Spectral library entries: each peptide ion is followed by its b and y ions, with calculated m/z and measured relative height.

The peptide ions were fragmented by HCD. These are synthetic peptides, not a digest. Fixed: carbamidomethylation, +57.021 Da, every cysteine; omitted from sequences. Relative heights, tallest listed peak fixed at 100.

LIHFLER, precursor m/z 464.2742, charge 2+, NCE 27
175.119	5	y1
227.175	4	b2
304.162	1	y2
351.190	100	y5^2
364.234	10	b3
407.732	10	y6^2
417.246	7	y3
511.303	1	b4
564.314	27	y4
624.387	1	b5
701.373	28	y5
753.429	1	b6
814.457	2	y6

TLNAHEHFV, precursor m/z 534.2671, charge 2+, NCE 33
118.086	11	y1
215.139	66	b2
265.155	46	y2
329.182	13	b3
334.661	9	y5^2
400.219	8	b4
402.214	59	y3
427.201	28	y7^2
475.728	15	b8^2
483.743	12	y8^2
531.256	29	y4
537.278	15	b5
666.321	29	b6
668.315	43	y5
739.352	38	y6
803.379	63	b7
853.395	100	y7
950.448	7	b8
966.479	5	y8

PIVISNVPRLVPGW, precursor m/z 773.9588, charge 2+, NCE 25
205.097	4	y1
211.144	37	b2
262.119	5	y2
310.213	45	b3
359.171	100	y3
423.297	12	b4
458.240	2	y4
488.801	1	b9^2
510.329	6	b5
545.343	6	b10^2
562.814	1	y10^2
571.324	1	y5
594.877	10	b11^2
619.356	1	y11^2
624.372	3	b6
643.403	2	b12^2
668.890	1	y12^2
671.914	1	b13^2
723.440	7	b7
725.432	1	y13^2
727.425	1	y6
820.493	1	b8
824.478	17	y7
923.546	3	y8
976.594	1	b9
1037.589	7	y9
1089.678	1	b10
1124.621	16	y10
1188.746	30	b11
1237.705	11	y11
1336.774	9	y12
1342.821	1	b13
1449.858	1	y13

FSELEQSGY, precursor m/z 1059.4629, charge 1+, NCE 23
182.081	3	y1
235.108	3	b2
239.103	6	y2
326.135	10	y3
364.150	20	b3
454.193	88	y4
477.234	28	b4
583.236	40	y5
606.277	57	b5
696.320	27	y6
734.336	100	b6
821.368	88	b7
825.362	14	y7
878.389	37	b8
912.395	3	y8

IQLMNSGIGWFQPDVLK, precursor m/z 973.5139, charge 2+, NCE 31
147.113	6	y1
242.150	100	b2
260.197	14	y2
355.234	53	b3
359.265	8	y3
474.292	3	y4
486.274	4	b4
571.345	100	y5
600.317	2	b5
687.349	3	b6
699.404	10	y6
744.371	4	b7
846.472	24	y7
857.455	3	b8
1032.551	12	y8
1089.573	54	y9
1100.556	1	b10
1202.657	8	y10
1259.678	19	y11
1346.710	14	y12
1460.753	16	y13
1591.794	7	y14
1704.878	6	y15

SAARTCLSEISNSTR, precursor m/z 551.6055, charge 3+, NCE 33
159.076	10	b2
175.119	21	y1
276.167	5	y2
324.150	6	b6^2
339.182	3	y6^2
363.199	10	y3
386.215	3	b4
424.208	5	b8^2
477.242	25	y4
487.262	3	b5
488.729	2	b9^2
545.271	7	b10^2
564.274	100	y5
647.293	21	b6
677.358	45	y6
689.325	7	b13^2
712.352	3	y12^2
747.870	16	y13^2
760.377	18	b7
783.389	2	y14^2
806.400	19	y7
847.409	12	b8
893.432	19	y8
976.452	51	b9